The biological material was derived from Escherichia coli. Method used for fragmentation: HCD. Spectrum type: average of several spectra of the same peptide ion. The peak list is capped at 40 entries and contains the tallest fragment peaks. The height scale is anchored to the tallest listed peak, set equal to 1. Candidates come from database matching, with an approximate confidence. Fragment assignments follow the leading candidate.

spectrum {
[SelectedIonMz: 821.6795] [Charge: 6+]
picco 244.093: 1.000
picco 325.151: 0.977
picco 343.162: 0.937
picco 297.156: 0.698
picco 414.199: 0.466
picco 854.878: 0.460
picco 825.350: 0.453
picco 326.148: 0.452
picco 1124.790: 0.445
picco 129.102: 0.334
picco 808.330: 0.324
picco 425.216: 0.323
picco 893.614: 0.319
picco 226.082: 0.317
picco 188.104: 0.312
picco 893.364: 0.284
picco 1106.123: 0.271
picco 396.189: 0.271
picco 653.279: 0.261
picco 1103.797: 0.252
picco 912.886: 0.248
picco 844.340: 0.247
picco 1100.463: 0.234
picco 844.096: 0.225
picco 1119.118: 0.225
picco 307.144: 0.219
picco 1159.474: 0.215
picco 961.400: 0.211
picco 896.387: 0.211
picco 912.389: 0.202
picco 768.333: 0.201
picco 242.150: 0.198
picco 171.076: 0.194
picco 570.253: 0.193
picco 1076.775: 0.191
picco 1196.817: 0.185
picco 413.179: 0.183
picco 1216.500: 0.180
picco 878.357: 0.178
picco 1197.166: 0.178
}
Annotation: 244.09 (b2) | 325.15 (b3-H2O) | 343.16 (b3) | 414.20 (b4) | 854.88 (y14 2+) | 326.15 (internal PNN) | 1124.79 (y31 3+) | 129.10 (y1-H2O) | 425.22 (internal PNNV) | 226.08 (b2-H2O) | 396.19 (b4-H2O) | 653.28 (y5) | 912.89 (y15 2+ isotope) | 307.14 (y2) | 961.40 (y25 3+) | 912.39 (y15 2+) | 570.25 (y14 3+) | 1076.78 (y29 3+)
Match: ENVAPNNVDNN(deam)GVNTGSGGTMLHSDGSSM(ox)NNDGMTKDEEHKNTMC(cam)K
Match confidence: long shot
Other contenders: ENVAPNNVDNNGVNTGSGGTMLHSDGSSM(ox)NN(deam)DGMTKDEEHKNTMC(cam)K (long shot); ENVAPNNVDNNGVNTGSGGTMLHSDGSSM(ox)N(deam)NDGMTKDEEHKNTMC(cam)K (long shot); ENVAPN(deam)NVDNNGVNTGSGGTMLHSDGSSM(ox)NNDGMTKDEEHKNTMC(cam)K (long shot)